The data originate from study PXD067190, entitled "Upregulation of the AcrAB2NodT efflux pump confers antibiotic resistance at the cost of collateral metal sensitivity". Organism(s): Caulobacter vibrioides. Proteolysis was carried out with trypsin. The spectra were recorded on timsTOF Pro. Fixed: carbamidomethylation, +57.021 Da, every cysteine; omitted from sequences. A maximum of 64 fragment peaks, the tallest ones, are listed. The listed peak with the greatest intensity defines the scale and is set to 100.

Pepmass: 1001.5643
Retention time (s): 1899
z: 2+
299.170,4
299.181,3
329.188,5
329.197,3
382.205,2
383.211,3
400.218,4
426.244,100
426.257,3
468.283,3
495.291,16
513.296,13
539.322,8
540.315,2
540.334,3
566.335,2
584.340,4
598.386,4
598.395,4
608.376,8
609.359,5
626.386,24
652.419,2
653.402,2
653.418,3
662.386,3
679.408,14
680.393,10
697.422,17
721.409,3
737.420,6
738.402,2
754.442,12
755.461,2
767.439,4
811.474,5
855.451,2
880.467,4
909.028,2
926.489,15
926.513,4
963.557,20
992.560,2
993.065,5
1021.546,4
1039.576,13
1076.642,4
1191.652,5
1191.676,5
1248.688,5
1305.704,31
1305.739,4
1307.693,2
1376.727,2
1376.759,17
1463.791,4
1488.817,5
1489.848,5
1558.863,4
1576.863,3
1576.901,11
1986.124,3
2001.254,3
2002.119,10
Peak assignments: y3 +PGR 329.20, y4 +P 426.24, y5 +L 539.32, y6 +L 652.42, y7 +D 767.44, y9 +PV 963.56, y10 +L 1076.64, y11 +D 1191.68, y12 +G 1248.69, y13 +G 1305.70, y14 +A 1376.76, y15 +L 1489.85, y18++ +LTL 909.03, b3 +NAL 299.17, b4 +T 400.22, b5 +L 513.30, b6 +L 626.39, b7 +A 697.42, b8 +G 754.44, b9 +G 811.47, b10 +D 926.49, b11 +L 1039.58, b15 1463.79, b16 +L 1576.90, b4-H2O 382.21, b5-H2O 495.29, b6-H2O 608.38, b6-NH3 609.36, b7-H2O 679.41, b7-NH3 680.39, b8-NH3 737.42, b16-H2O 1558.86, a6 598.39, precursor-H2O++ 992.56, precursor-NH3++ 993.07, precursor 2002.12
Likeliest peptide: NALTLLAGGDLPVDLLPPGR
ID confidence: secure, 99%
Elemental formula: C90H152N24O27 | Monoisotopic mass: 2001.1259 Da | Source protein: Efflux system protein (CC_0806, Q9AA05) | Position in protein: 245-264 | Species: Caulobacter vibrioides | Neutral mass: 2001.114 Da | Order taken from the database: N1-A2, P12-V13, P18-R20